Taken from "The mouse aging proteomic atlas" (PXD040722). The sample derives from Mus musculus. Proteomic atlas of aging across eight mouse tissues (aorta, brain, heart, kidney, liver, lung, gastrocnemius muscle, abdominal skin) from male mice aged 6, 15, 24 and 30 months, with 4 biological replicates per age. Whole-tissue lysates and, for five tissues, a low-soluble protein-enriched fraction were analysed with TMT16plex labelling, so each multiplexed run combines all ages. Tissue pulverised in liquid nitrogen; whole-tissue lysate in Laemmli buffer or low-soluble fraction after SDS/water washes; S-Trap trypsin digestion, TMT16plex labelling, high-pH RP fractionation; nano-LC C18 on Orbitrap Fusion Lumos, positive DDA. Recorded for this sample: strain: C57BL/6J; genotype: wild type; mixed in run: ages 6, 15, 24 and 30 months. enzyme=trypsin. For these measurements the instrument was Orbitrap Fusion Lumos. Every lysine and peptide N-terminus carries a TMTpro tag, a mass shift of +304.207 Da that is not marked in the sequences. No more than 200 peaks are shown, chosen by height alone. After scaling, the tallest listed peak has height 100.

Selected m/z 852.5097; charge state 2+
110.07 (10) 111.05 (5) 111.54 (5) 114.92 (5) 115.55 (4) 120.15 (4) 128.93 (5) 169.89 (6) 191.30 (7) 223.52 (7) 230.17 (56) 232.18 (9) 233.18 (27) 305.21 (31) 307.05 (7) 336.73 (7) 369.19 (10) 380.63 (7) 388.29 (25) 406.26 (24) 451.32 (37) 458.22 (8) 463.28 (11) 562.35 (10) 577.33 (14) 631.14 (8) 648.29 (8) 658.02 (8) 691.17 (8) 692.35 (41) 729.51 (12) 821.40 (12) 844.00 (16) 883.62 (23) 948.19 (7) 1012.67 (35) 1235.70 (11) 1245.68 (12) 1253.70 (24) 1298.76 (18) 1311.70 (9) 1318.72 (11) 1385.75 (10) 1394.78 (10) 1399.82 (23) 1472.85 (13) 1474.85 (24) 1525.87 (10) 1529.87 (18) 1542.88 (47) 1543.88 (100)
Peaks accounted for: y1 +K = 451.32 | y2 +K = 883.62 | y3 +E = 1012.67 | y6 +GND = 1298.76 | b1 +T = 406.26 | b2 +G = 463.28 | b3 +N = 577.33 | b4 +D = 692.35 | b5 +E = 821.40 | b6 +K = 1253.70 | b6-18 = 1235.70 | precursor-17^2 = 844.00 | whole tag = 305.21
Assignment: TGNDEKK [confident, 99%]
Precursor mass error: +0.8 ppm; Bond coverage: 6 of 6; From protein: Microtubule-associated protein tau (Mapt, P10637); Location: 359-365; Order not shown by the fragments: none